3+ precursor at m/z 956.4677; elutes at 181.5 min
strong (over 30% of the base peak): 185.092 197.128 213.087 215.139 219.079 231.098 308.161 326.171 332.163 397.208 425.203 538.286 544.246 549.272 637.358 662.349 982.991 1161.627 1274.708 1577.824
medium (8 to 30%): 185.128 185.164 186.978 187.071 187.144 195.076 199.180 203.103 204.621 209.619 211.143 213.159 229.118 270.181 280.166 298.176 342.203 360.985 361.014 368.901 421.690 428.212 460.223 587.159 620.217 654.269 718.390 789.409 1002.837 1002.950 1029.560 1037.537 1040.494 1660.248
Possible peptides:
1. ETIAM(+15.99)LIDADNSPSDKIDFILAEMAK 90%
Modified residues: oxidation on M5 | Monoisotopic mass: 2866.3980 Da | Precursor mass error: -5.8 ppm | Cleavages seen: 7 of 25 | Source protein: HTH OST-type domain-containing protein (CT0467, Q8KF64) | Order taken from the database: E1-T2, I3-I7, A9-S12, P13-I17, D18-I20, A22-K26
Peak labels:
a2	203.103
b2-18	213.087
b2	231.098
b3-18	326.171
y3-17	332.163
internal LID	342.203
b4-18	397.208
internal PSDK	428.212
y4-18	460.223
b5-18	544.246
y5	549.272
y6	662.349
y14^2	789.409
y18^2	982.991
y9	1037.537
y19^2	1040.494
y14	1577.824

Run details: Organism(s): Chlorobaculum tepidum TLS. Sample details: material: whole cell lysate; time: 20 hours post incubation. The proteins underwent trypsin digestion. Fragmentation: HCD.